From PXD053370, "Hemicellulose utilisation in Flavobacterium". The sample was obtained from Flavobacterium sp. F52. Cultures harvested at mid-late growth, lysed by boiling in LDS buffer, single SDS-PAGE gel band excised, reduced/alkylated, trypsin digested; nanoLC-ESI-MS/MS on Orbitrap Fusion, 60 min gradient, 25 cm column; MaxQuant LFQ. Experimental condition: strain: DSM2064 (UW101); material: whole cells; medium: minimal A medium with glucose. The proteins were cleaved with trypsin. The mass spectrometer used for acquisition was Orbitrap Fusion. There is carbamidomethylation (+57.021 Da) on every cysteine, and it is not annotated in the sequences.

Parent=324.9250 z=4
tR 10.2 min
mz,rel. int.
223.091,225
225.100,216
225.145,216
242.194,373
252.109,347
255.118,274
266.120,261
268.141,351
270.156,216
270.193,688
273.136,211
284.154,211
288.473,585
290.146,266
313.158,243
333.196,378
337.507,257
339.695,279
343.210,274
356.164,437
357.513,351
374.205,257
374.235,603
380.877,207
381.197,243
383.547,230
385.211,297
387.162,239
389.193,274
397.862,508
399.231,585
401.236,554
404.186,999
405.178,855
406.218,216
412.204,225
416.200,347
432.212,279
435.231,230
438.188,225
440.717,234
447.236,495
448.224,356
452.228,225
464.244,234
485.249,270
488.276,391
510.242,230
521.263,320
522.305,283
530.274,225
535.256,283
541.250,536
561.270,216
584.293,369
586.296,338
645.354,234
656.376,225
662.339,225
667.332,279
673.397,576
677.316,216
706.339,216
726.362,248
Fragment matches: y_2 333.20, y_3 447.24, y_4 584.29, y_6^2+ 385.21, b_2 270.19, b_3 399.23, b_7^3+ 284.15, y_7-H2O^2+ 440.72, a_2 242.19
Best hit: RLEEGKHNWK
Estimated probability: 99%
Chemical formula: C57H89N19O16 | Calculated monoisotopic mass: 1295.6735 Da | Intensity explained: 17% | Backbone bonds with an ion: 6 of 9 | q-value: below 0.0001 | Measured neutral mass: 1295.671 Da